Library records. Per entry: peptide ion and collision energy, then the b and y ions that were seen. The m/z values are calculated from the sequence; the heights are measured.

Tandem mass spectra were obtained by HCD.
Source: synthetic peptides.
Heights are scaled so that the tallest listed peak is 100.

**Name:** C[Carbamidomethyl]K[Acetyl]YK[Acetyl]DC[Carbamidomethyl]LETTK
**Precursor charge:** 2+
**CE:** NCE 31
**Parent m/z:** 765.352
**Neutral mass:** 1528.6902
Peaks
147.113[16] = y1
248.160[22] = y2
331.143[72] = b2
349.208[28] = y3
478.251[21] = y4
494.207[24] = b3
591.335[6] = y5
664.312[5] = b4
685.337[4] = y10²⁺
751.365[33] = y6
866.392[55] = y7
1036.498[60] = y8
1199.561[100] = y9

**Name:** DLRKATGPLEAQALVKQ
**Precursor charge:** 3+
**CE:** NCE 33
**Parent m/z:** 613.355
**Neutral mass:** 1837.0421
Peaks
147.076[86] = y1
229.118[11] = b2
257.161[3] = b4²⁺
275.171[100] = y2
292.679[2] = b5²⁺
343.203[2] = b6²⁺
343.713[1] = y6²⁺
371.714[5] = b7²⁺
374.240[23] = y3
385.219[15] = b3
420.240[12] = b8²⁺
476.782[21] = b9²⁺
487.324[12] = y4
541.304[28] = b10²⁺
548.822[5] = y10²⁺
558.361[21] = y5
576.822[34] = b11²⁺
577.332[16] = y11²⁺
584.352[12] = b5
627.856[2] = y12²⁺
640.852[39] = b12²⁺
663.375[4] = y13²⁺
676.370[58] = b13²⁺
685.399[10] = b6
686.420[13] = y6
732.912[25] = b14²⁺
742.421[23] = b7
757.457[18] = y7
782.446[10] = b15²⁺
839.473[2] = b8
886.499[12] = y8
952.557[7] = b9
999.583[5] = y9
1081.600[9] = b10
1152.637[5] = b11
1153.658[3] = y11

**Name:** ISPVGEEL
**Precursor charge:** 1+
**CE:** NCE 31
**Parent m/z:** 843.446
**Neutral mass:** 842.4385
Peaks
132.102[2] = y1
201.123[3] = b2
261.145[7] = y2
298.176[4] = b3
397.245[6] = b4
447.209[7] = y4
454.266[5] = b5
546.277[3] = y5
583.309[9] = b6
643.330[100] = y6
712.351[10] = b7
730.362[12] = y7

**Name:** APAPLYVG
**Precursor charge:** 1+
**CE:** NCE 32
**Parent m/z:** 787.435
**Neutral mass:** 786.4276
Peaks
169.097[36] = b2
240.134[43] = b3
337.187[50] = b4
338.171[32] = y3
450.271[31] = b5
548.308[100] = y5
613.334[67] = b6
712.403[34] = b7

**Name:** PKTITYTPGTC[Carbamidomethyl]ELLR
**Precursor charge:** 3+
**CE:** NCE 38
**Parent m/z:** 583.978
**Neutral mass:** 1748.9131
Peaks
175.119[33] = y1
226.155[26] = b2
265.668[3] = y4²⁺
271.171[6] = b5²⁺
288.203[10] = y2
327.203[19] = b3
345.684[3] = y5²⁺
396.208[1] = y6²⁺
401.287[25] = y3
440.287[4] = b4
473.245[54] = y8²⁺
523.769[2] = y9²⁺
530.330[26] = y4
541.334[8] = b5
690.360[42] = y5
704.398[9] = b6
791.408[28] = y6
805.445[8] = b7
848.429[85] = y7
945.482[100] = y8
1046.530[3] = y9

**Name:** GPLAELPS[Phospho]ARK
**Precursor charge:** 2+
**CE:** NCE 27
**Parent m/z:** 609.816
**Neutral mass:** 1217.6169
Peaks
147.113[37] = y1
155.081[79] = b2
268.166[77] = b3
339.203[69] = b4
374.251[20] = y3
468.245[70] = b5
581.329[100] = b6
638.302[76] = y5
751.386[50] = y6
880.429[39] = y7
951.466[69] = y8
1064.550[26] = y9

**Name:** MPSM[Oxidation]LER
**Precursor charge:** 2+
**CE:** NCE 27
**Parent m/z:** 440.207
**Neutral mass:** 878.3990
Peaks
175.119[5] = y1
229.101[4] = b2
304.162[2] = y2
316.133[2] = b3
326.160[3] = y5²⁺
374.687[100] = y6²⁺
417.246[6] = y3
564.281[5] = y4
651.313[29] = y5
748.366[48] = y6

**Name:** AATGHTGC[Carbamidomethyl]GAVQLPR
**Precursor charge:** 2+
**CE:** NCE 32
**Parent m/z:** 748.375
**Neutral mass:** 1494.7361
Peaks
143.081[3] = b2
175.119[9] = y1
244.129[3] = b3
272.172[33] = y2
385.256[16] = y3
438.210[30] = b5
492.222[1] = b11²⁺
513.314[14] = y4
539.257[22] = b6
596.279[5] = b7
598.304[44] = y11²⁺
612.383[10] = y5
626.814[22] = y12²⁺
677.338[38] = y13²⁺
683.420[5] = y6
712.857[12] = y14²⁺
740.441[20] = y7
756.309[5] = b8
813.331[3] = b9
884.368[7] = b10
900.472[19] = y8
957.493[95] = y9
983.436[9] = b11
1058.541[100] = y10
1111.495[9] = b12
1195.600[7] = y11
1224.579[9] = b13
1252.621[9] = y12

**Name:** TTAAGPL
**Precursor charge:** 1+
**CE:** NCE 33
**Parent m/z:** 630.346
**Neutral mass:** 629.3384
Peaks
203.103[6] = b2
229.155[100] = y2
274.140[23] = b3
286.176[46] = y3
345.177[10] = b4
357.213[9] = y4
402.198[6] = b5

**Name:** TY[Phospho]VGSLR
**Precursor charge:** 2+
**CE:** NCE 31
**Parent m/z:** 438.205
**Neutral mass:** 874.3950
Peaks
175.119[14] = y1
288.203[3] = y2
345.085[50] = b2
375.235[5] = y3
432.257[54] = y4
444.153[3] = b3
531.325[100] = y5
774.355[31] = y6

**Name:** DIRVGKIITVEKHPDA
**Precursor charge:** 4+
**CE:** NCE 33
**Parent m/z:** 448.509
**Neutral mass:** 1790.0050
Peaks
193.113[4] = b3²⁺
205.082[15] = y2
229.118[9] = b2
302.135[100] = y3
332.878[3] = b9³⁺
335.206[7] = b6²⁺
348.669[2] = y6²⁺
374.877[1] = y10³⁺
385.219[30] = b3
391.748[50] = b7²⁺
398.203[5] = y7²⁺
436.582[2] = y12³⁺
439.194[24] = y4
448.290[34] = b8²⁺
448.727[15] = y8²⁺
484.288[9] = b4
497.300[18] = b13³⁺
498.814[16] = b9²⁺
505.269[19] = y9²⁺
521.639[8] = y14³⁺
529.651[10] = b14³⁺
541.309[28] = b5
548.348[6] = b10²⁺
559.333[13] = y15³⁺
561.811[7] = y10²⁺
567.289[19] = y5
567.993[5] = b15³⁺
612.869[2] = b11²⁺
625.859[2] = y11²⁺
669.404[84] = b6
676.917[6] = b12²⁺
696.331[34] = y6
782.488[24] = b7
795.400[15] = y7
895.572[4] = b8
896.447[18] = y8
1009.531[2] = y9
1224.731[2] = b11

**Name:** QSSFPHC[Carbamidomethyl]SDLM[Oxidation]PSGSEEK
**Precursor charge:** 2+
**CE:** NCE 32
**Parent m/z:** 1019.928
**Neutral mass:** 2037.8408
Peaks
147.113[17] = y1
216.098[26] = b2
276.155[19] = y2
303.130[11] = b3
405.198[10] = y3
492.230[12] = y4
549.251[19] = y5
636.284[10] = y6
733.336[100] = y7
746.806[22] = y13²⁺
795.332[43] = y14²⁺
880.372[12] = y8
993.456[18] = y9
1195.515[15] = y11
1355.545[18] = y12
1589.657[14] = y14

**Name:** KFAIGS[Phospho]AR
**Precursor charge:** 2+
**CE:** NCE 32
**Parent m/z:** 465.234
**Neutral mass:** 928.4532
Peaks
175.119[100] = y1
246.156[74] = y2
276.171[39] = b2
347.208[22] = b3
470.176[13] = y4
583.260[13] = y5
654.297[43] = y6
801.365[35] = y7